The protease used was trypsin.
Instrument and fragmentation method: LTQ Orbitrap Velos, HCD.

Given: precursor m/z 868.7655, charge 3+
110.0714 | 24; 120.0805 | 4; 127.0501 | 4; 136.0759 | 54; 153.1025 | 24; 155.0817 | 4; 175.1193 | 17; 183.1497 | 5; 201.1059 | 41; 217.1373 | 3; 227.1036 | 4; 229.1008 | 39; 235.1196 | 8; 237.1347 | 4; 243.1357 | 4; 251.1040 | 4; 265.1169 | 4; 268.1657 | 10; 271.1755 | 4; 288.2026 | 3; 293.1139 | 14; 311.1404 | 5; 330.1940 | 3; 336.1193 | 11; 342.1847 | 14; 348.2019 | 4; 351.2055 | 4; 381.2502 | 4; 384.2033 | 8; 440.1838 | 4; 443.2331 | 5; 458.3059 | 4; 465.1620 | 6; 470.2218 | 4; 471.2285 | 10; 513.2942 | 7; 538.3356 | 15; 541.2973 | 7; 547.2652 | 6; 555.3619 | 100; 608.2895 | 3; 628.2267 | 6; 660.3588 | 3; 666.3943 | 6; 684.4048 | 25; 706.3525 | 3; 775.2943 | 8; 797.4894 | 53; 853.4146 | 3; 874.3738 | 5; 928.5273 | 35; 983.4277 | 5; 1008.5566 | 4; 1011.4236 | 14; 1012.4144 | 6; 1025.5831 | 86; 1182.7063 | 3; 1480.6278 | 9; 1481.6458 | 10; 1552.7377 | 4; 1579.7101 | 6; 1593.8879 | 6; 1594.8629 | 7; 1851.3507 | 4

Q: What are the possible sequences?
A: GDYEYFVHPISDGVPMLEPGLLR [near certain, 99%]

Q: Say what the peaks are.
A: y5 (555.3619) | y9 (1025.5831) | imm. Y (136.0759) | y7 (797.4894) | internal PM-CO (201.1059) | internal PM (229.1008) | y8 (928.5273) | y6 (684.4048) | imm. H (110.0714) | y1 (175.1193) | y5-NH3 (538.3356) | b8 (1011.4236) | internal PML (342.1847) | internal YE (293.1139) | b3 (336.1193) | internal PGL (268.1657) | internal PMLE (471.2285) | b13 (1480.6278) | internal FVH (384.2033) | internal HP (235.1196) | b6 (775.2943) | y9++ (513.2942) | internal YFVH (547.2652) | b5 (628.2267) | b4 (465.1620) | b14 (1579.7101) | y6-H2O (666.3943) | a8 (983.4277) | internal YF (311.1404) | internal EYF (440.1838) | internal YE-CO (265.1169) | y4 (458.3059) | internal PISDG (470.2218) | internal VH (237.1347) | internal EP (227.1036) | internal PGLL (381.2502) | internal HPI (348.2019) | y2-NH3 (271.1755) | imm. F (120.0805) | internal PG (155.0817) | y9-NH3 (1008.5566) | internal LE (243.1357) | y2 (288.2026)